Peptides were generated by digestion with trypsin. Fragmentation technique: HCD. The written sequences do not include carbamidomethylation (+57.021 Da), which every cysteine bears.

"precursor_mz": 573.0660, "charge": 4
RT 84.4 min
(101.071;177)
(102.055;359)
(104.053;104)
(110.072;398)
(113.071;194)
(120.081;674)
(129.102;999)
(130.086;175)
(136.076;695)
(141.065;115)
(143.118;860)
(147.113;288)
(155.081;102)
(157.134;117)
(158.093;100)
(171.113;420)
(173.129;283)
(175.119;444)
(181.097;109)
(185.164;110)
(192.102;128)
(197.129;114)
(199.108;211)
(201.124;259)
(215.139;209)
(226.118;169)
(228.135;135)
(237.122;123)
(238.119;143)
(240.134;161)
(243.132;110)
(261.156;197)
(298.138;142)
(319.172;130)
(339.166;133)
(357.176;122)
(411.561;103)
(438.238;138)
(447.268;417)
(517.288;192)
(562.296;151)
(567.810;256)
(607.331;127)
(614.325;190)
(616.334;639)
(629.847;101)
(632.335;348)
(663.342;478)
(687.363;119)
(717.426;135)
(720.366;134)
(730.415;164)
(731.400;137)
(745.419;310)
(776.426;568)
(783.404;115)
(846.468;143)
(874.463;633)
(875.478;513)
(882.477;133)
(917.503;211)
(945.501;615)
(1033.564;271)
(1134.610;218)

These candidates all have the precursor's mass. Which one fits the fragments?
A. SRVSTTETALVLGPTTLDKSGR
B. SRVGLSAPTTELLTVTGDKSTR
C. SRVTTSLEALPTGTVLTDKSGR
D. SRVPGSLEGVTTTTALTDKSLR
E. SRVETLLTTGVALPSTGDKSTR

Answer: C, SRVTTSLEALPTGTVLTDKSGR. b and y ions matched: 7 for A, 3 for B, 15 for C, 1 for D and 3 for E.

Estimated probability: 99%
Fragment annotation: 616.334 [y12 2+] | 874.463 [b8] | 945.501 [b9] | 776.426 [y7] | 663.342 [y6] | 175.119 [y1] | 447.268 [y4] | 102.055 [E immonium] | 632.335 [b6] | 745.419 [b7] | 1033.564 [y10] | 567.810 [y11 2+] | 1134.610 [y11] | 917.503 [a9] | 517.288 [y10 2+] | 614.325 [b6-H2O] | 562.296 [y5] | 846.468 [a8] | 717.426 [a7] | 319.172 [y3] | 607.331 [y12-H2O 2+] | 357.176 [int PTGT] | 158.093 [y1-NH3]